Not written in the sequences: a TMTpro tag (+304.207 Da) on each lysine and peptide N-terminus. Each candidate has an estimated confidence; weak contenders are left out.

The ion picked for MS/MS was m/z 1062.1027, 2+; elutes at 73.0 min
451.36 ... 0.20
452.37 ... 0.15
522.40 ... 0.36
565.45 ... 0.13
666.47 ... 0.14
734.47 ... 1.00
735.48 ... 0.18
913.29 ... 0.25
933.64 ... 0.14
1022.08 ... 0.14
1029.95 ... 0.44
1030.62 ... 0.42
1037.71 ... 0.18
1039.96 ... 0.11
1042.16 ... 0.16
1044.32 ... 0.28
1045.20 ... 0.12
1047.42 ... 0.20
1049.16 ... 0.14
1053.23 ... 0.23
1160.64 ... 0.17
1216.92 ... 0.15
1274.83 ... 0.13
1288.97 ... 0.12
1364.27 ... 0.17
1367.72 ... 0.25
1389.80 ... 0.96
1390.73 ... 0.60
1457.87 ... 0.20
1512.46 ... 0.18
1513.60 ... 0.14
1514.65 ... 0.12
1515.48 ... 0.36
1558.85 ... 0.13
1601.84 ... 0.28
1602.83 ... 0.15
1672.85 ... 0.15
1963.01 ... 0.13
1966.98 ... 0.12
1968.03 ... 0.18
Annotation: y_1 (451.36), y_2 (522.40), y_4 (734.47), y_11 (1457.87), y_12 (1558.85), b_2 (565.45), b_3 (666.47), b_6 (933.64), b_8 (1160.64), b_9 (1274.83), b_10 (1389.80), b_12 (1601.84), b_13 (1672.85), b_7-NH3 (1030.62), prec-H2O++ (1053.23), y_4 M+1 (735.48), b_10 M+1 (1390.73), b_12 M+1 (1602.83)
Proposed peptide: FLTGPLNLNDPDAK [very high]
Modified residues: only the fixed ones; Chemical formula: C84[13C]14H157N19[15N]4O28; Theoretical neutral mass: 2122.1920 Da; Bonds covered: 8 of 13; Protein match: Vacuolar fusion protein CCZ1 homolog (CCZ1, P86791); Protein positions: 282-295; Measured neutral mass: 2122.191 Da

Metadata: Sample species: Homo sapiens. Sample conditions: strain: HEK293T; material: cultured cells; extract: AHA-labelled newly synthesized proteins, streptavidin enrichment. Proteins were proteolysed with trypsin. The fragmentation method was CID, and the measurements were made on Orbitrap Fusion Lumos. Low-resolution MS/MS; allow 0.5 m/z on fragment masses.